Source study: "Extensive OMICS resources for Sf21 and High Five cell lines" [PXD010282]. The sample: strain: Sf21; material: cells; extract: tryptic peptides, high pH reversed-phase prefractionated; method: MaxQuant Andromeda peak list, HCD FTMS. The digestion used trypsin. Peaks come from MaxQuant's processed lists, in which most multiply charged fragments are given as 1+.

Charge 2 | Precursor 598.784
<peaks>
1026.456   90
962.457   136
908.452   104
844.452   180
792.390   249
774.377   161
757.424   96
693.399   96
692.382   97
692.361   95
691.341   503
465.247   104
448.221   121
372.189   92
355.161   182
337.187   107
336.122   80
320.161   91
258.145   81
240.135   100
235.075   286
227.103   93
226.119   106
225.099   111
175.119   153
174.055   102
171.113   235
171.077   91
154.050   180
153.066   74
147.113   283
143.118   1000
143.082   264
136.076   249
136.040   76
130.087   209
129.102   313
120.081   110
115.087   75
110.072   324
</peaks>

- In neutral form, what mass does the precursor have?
  1195.553 Da, calculated as (m/z − 1.00728) × 2.

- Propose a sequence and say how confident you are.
  * GISM[+15.9949]TPEQW[+3.9949]K (prob. 0.90)

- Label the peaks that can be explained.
  m/z 129.10: y1-H2O
m/z 130.09: y1-NH3
m/z 143.12: a2
m/z 147.11: y1
m/z 171.11: b2
m/z 227.10: int(PE)
m/z 235.08: int(SM[+15.9949])
m/z 240.14: b3-H2O
m/z 258.15: b3
m/z 320.16: y2-NH3
m/z 336.12: int(SM[+15.9949]T)
m/z 337.19: y2
m/z 355.16: int(PEQ)
m/z 448.22: y3-NH3
m/z 465.25: y3
m/z 691.34: y5
m/z 774.38: y6-H2O
m/z 792.39: y6
m/z 962.46: y8-CH4SO
m/z 1026.46: y8

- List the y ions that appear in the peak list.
  y1, y2, y3, y5, y6 and y8.

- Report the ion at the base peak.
  The annotation at m/z 143.118 is a2, which stands for the first 2 residues (GI), charge 1+, minus CO.

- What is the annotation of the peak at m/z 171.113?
  You are looking at b2 at m/z 171.113, which corresponds to the first 2 residues (GI), charge 1+.

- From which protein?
  RNA polymerase II transcriptional coactivator (LOC118265624, A0A2H1V6G4, Spodoptera frugiperda), residues 80 to 89.